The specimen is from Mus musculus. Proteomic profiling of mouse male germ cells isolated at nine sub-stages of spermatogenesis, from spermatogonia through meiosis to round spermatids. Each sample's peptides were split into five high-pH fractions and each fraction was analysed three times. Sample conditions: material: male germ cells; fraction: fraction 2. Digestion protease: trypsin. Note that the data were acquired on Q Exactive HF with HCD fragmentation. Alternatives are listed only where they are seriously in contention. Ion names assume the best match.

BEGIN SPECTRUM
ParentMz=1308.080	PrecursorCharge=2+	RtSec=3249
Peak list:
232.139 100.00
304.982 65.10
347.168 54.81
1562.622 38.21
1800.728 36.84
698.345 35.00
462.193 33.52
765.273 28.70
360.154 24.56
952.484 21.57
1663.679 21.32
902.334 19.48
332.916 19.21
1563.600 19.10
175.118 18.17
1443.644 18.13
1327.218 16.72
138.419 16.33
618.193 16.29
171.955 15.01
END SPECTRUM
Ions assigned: y(1) +R 175.118 | y(2) +G 232.139 | y(3) +D 347.168 | y(4) +D 462.193 | y(7) +GMD 765.273 | y(8) +H 902.334 | y(15) 1562.622 | y(16) +T 1663.679 | y(17) +H 1800.728 | b(9) 952.484 | int PFD 360.154
Assignment: VPFDAATLHTSTAMAAQHGMDDDGR (90%)
Modified residues: none
Theoretical neutral mass: 2614.1540 Da
Intensity explained: 64%
Protein: Gelsolin (GSN, Q3SX14)
Protein positions: 369-393